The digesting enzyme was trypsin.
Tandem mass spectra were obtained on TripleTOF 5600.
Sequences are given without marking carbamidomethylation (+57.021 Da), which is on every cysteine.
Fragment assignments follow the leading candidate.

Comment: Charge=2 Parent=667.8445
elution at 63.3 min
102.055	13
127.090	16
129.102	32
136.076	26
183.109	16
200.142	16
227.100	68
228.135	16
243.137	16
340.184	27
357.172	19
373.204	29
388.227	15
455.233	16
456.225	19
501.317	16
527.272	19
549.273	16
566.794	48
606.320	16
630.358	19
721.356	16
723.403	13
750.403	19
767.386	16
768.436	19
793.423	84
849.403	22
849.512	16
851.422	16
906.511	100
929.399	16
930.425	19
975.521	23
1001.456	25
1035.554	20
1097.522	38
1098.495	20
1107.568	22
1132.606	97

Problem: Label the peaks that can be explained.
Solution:
| m/z | ion |
|---|---|
| 388.23 | y3 +VNR |
| 501.32 | y4 +L |
| 630.36 | y5 +E |
| 793.42 | y6 +Y |
| 906.51 | y7 +L |
| 1035.55 | y8 +E |
| 1132.61 | y9 +P |
| 102.06 | immonium E |
| 136.08 | immonium Y |

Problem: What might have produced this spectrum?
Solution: AMPELYELVNR, probability 99%

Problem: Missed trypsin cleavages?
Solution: None.

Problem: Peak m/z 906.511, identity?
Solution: m/z 906.511: y7, the last 7 residues (LYELVNR), charge 1+.

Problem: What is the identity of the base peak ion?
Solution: m/z 906.511, ion y7, the last 7 residues (LYELVNR), charge 1+.